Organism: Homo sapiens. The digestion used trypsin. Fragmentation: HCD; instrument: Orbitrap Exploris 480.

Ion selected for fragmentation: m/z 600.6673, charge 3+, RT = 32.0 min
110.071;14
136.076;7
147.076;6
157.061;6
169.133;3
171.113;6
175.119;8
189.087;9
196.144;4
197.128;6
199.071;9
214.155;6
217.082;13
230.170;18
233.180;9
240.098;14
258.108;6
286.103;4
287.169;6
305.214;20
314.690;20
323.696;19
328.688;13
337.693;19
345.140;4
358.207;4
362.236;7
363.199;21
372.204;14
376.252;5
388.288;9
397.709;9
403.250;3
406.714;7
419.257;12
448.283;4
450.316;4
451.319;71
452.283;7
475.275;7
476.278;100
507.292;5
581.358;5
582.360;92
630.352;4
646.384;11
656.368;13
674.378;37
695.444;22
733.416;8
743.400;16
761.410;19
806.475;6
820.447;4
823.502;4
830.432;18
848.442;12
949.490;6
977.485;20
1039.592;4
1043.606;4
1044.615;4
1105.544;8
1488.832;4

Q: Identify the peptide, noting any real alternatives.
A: [+304.2071]-GGGPTSSEQIMK[+304.2071]
Reliability: 99%

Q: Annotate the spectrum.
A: y1 +K[+304.2071] = 451.319, y2 +M = 582.360, y3 +I = 695.444, y4 +Q = 823.502, b1 +[+304.2071]-G = 362.236, b2 +G = 419.257, b3 +G = 476.278, b5 +PT = 674.378, b6 +S = 761.410, b7 +S = 848.442, b8 +E = 977.485, b9 +Q = 1105.544, y4-NH3 = 806.475, b5-H2O = 656.368, b6-H2O = 743.400, b7-H2O = 830.432, a3 = 448.283, a5 = 646.384, a6 = 733.416, a7 = 820.447, a8 = 949.490, internal TS = 189.087, internal SE-H2O = 199.071, internal SE = 217.082, internal EQ-H2O = 240.098, internal EQ = 258.108, internal SEQ = 345.140, tag ion = 305.214

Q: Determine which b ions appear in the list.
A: b1, b2, b3, b5, b6, b7, b8 and b9.

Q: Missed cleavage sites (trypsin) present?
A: None present.

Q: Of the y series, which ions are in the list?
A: y1, y2, y3 and y4.